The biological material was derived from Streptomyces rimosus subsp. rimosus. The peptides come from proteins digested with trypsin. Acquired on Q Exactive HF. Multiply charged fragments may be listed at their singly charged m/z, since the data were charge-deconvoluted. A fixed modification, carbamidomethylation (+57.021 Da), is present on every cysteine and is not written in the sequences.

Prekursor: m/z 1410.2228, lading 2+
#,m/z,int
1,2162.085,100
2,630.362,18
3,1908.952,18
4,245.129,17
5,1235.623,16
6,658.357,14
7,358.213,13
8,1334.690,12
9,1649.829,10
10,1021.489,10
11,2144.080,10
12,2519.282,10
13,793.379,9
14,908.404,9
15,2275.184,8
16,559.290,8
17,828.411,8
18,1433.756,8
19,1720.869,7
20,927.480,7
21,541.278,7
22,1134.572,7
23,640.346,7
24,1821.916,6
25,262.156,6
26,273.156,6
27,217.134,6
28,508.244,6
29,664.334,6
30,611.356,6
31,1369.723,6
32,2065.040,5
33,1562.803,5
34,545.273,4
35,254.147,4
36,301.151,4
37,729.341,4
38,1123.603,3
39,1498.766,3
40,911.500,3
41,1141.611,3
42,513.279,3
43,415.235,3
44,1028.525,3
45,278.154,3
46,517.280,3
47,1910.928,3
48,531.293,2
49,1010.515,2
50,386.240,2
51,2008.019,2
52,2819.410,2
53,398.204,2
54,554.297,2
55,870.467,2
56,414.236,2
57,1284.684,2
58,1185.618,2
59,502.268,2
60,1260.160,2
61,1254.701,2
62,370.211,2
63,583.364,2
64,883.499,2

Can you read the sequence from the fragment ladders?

The precursor at m/z 1410.2228 with charge 2+ has a neutral mass of 2818.431 Da.

Reading the y ions from the C-terminus, with water plus a proton (19.018) as the start:
y2 278.154: +259.136 = maybe K + M; order not shown
y4 508.244: +230.090 = maybe E + T, or M + V; order not shown
y? 664.334: +156.090 = maybe R, or G + V; order not shown
y? 793.379: +129.045 = E
y? 908.404: +115.025 = D
y? 1021.489: +113.085 = L/I
y? 1134.572: +113.083 = L/I
y? 1235.623: +101.051 = T
y? 1334.690: +99.067 = V
y? 1433.756: +99.066 = V
y? 1562.803: +129.047 = E
y? 1649.829: +87.026 = S
y? 1720.869: +71.040 = A
y? 1821.916: +101.047 = T
y? 1908.952: +87.036 = S
y? 2008.019: +99.067 = V
y? 2065.040: +57.021 = G
y? 2162.085: +97.045 = P
y? 2275.184: +113.099 = L/I
Delta (MH+ - last y): 544.25 = an open gap

Beginning at a proton (1.007), read the b ions from the N-terminus:
b? 301.151: +300.144 = an open gap
b? 398.204: +97.053 = P
b? 545.273: +147.069 = F
b? 658.357: +113.084 = L/I
b? 911.500: +253.143 = maybe P + R; order not shown

Sequence with mass gaps: [300.144]PFLPGVSTASEVVTLLDE[156.090][230.090][259.136]. I and L are not distinguished.

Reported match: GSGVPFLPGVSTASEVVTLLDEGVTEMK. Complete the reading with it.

The gap of 300.144 is GSGV, calculated 300.143.
The gap of 156.090 is GV, calculated 156.090.
The gap of 230.090 is TE, calculated 230.090.
The gap of 259.136 is MK, calculated 259.135.
Peptide mass: 2818.431 Da (calculated).

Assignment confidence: high
What each peak is:
y2+ 278.154
y4+ 508.244
y6+ 664.334
y7+ 793.379
y8+ 908.404
y9+ 1021.489
y10+ 1134.572
y11+ 1235.623
y12+ 1334.690
y13+ 1433.756
y14+ 1562.803
y15+ 1649.829
y16+ 1720.869
y17+ 1821.916
y18+ 1908.952
y19+ 2008.019
y20+ 2065.040
y21+ 2162.085
y22+ 2275.184
y24+ 2519.282
y24++ 1260.160
b4+ 301.151
b5+ 398.204
b6+ 545.273
b7+ 658.357
b10+ 911.500
y21-H2O+ 2144.080
b7-H2O+ 640.346
a4+ 273.156
a5+ 370.211
a6+ 517.280
a7+ 630.362
a10+ 883.499
internal-PF-CO 217.134
internal-PF 245.129
internal-PFL 358.213
internal-FLPG 415.235
internal-PFLPGV 611.356